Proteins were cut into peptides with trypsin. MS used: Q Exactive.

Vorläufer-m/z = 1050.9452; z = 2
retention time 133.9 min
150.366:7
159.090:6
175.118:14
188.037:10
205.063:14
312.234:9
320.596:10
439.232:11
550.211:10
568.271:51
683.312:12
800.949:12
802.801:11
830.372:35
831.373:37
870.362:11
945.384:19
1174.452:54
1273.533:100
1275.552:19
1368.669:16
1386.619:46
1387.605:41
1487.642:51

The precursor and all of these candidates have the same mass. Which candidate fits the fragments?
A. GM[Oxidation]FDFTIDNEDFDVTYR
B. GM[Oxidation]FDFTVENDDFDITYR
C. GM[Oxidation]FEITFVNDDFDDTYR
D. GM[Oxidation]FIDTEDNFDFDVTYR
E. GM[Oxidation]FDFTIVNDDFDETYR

Choose E, GM[Oxidation]FDFTIVNDDFDETYR.

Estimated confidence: secure, 99%
Peak labels:
ion	m/z
y1	175.118
b2	205.063
y3	439.232
y4	568.271
y5	683.312
y6	830.372
y6 13C	831.373
y7	945.384
y9	1174.452
y10	1273.533
y11	1386.619
y12	1487.642